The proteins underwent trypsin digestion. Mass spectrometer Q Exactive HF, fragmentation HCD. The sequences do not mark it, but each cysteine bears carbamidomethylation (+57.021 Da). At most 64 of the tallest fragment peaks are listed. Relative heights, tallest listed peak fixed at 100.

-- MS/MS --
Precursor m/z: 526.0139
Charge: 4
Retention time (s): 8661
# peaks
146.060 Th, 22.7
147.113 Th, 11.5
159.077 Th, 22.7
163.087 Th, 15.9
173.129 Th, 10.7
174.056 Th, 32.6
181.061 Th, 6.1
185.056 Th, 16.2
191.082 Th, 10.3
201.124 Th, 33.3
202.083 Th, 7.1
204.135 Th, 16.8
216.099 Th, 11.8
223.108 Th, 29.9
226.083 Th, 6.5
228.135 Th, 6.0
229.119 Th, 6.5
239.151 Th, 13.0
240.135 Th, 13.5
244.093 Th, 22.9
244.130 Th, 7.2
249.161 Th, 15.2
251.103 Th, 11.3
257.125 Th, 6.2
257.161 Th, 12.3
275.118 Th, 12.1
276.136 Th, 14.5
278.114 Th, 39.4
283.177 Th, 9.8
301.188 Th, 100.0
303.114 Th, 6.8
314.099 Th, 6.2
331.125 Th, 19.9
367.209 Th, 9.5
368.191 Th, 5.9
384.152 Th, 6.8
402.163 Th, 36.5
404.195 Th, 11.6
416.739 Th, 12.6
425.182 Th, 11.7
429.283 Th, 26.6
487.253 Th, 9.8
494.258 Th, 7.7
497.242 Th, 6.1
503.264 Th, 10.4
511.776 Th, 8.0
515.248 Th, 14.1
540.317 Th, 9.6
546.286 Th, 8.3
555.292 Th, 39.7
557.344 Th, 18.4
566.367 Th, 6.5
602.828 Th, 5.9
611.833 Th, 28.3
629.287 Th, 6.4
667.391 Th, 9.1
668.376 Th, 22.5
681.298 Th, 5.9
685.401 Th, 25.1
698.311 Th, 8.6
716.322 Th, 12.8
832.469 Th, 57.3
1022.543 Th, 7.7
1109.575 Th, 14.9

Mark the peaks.
147.113: y1, 204.135: y2, 301.188: y3, 429.283: y4, 557.344: y5, 685.401: y6, 832.469: y7, 416.739: y7++, 1022.543: y8, 511.776: y8++, 1109.575: y9, 555.292: y9++, 611.833: y10++, 159.077: b2, 402.163: b4, 515.248: b5, 629.287: b6, 716.322: b7, 283.177: y3-H2O, 540.317: y5-NH3, 668.376: y6-NH3, 503.264: y8-NH3++, 546.286: y9-H2O++, 602.828: y10-H2O++, 384.152: b4-H2O, 698.311: b7-H2O, 487.253: a5, 173.129: internal LS-CO, 201.124: internal LS, 202.083: internal NS, 216.099: internal SQ, 223.108: internal SY-CO, 228.135: internal IN, 229.119: internal DI, 244.093: internal QD, 251.103: internal SY, 257.125: internal QQ, 257.161: internal QK, 276.136: internal FQ, 278.114: internal SW(kyn), 331.125: internal SQD, 404.195: internal FQQ, 425.182: internal SW(kyn)F

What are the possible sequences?
ASQDINSYLSW(kyn)FQQKPGK - very likely

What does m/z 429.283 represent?
m/z 429.283 is assigned as y4, that is, the last 4 residues (KPGK), charge 1+.

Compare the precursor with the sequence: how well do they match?
A theoretical m/z of 526.0142 puts the error at -0.5 ppm.